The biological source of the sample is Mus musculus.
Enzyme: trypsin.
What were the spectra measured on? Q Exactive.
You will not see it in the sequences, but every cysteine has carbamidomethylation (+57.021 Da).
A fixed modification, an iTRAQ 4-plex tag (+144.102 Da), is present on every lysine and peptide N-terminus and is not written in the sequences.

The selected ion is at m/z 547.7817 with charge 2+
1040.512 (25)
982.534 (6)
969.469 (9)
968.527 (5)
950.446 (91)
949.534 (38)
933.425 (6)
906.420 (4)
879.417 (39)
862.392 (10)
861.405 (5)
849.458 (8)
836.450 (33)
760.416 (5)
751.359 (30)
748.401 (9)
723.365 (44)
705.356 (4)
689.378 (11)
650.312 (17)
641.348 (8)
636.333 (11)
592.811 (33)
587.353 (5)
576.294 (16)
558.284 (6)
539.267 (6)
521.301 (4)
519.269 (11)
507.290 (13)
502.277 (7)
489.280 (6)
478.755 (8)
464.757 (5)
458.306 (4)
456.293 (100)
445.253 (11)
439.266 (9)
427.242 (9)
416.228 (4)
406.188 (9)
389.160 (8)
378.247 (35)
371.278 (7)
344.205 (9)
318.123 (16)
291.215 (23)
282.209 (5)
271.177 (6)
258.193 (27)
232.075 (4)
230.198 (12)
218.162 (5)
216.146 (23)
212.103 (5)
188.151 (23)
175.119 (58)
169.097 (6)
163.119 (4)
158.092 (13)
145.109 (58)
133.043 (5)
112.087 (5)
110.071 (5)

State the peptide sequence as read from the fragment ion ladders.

For the precursor at m/z 547.7817 in charge state 2+, the neutral mass is 1093.549 Da.

Take water plus a proton (19.018) as the start and read the y series from the C-terminus:
y1 175.119: +156.101 = R
y3 406.188: +231.069 = a mass that would fit A + C(+57.02)
y4 519.269: +113.081 = L/I
y5 650.312: +131.043 = M
y6 751.359: +101.047 = T
y7 879.417: +128.058 = Q
End of the y ladder to MH+: 215.14 = A with the terminal +144.10

Take a proton (1.007) as the start and read the b series from the N-terminus:
b1 216.146: +215.139 = A with the terminal +144.10
b2 344.205: +128.059 = Q
b3 445.253: +101.048 = T
b4 576.294: +131.041 = M
b5 689.378: +113.084 = L/I
b6 760.416: +71.038 = A
Whole peptide (MH+, less water) minus the last b ion: 316.13 = a mass that would fit C(+57.02) + R

b 760.416 plus y 175.119 differs from the neutral mass plus two protons by 160.03 = C(+57.02)

Record: peptide AQTMLACR, matched; mass 1093.549 Da, calculated. The masses do not tell L from I, so that choice is not read from the ladders.

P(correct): 99%
Annotation:
tag ion 145.109
y1 175.119
y7 879.417
y6 751.359
b1 216.146
a1 188.151
y5 650.312
b4 576.294
y2-17 318.123
y1-17 158.092
y4 519.269
b3 445.253
b5 689.378
y7-17 862.392
b3-18 427.242
b2 344.205
y3 406.188
y3-17 389.160
parent-17^2+ 539.267
b4-18 558.284
b6 760.416
Imm-R-17 112.087
Imm-C(cam) 133.043
y7-18 861.405